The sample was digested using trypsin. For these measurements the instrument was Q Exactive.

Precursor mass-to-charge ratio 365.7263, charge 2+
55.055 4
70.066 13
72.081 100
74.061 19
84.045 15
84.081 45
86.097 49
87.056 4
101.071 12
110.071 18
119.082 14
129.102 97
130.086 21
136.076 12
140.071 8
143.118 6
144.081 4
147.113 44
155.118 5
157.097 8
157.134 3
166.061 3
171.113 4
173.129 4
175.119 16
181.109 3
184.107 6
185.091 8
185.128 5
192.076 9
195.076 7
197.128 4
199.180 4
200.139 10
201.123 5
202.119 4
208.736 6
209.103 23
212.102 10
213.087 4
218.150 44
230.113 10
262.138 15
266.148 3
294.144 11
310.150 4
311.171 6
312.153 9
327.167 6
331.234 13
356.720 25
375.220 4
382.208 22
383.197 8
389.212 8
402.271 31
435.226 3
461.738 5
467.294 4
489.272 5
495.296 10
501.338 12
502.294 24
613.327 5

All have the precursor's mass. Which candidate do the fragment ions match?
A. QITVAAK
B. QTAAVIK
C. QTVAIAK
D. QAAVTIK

C fits best.

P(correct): 99%
Peak assignments: y(1)+ (147.11), y(2)+ (218.15), y(3)+ (331.23), y(4)+ (402.27), y(5)+ (501.34), b(2)+ (230.11), y(1)-H2O+ (129.10), y(1)-NH3+ (130.09), y(2)-H2O+ (200.14), y(2)-NH3+ (201.12), b(2)-H2O+ (212.10), b(2)-NH3+ (213.09), b(3)-H2O+ (311.17), b(3)-NH3+ (312.15), b(4)-H2O+ (382.21), b(5)-H2O+ (495.30), a(1)+ (101.07), a(2)+ (202.12), parent-H2O++ (356.72), int. VA-CO (143.12), int. AI-CO (157.13), int. VA (171.11), int. AI (185.13), V immonium (72.08), T immonium (74.06), Q-NH3 immonium (84.05), K-NH3 immonium (84.08), L/I immonium (86.10)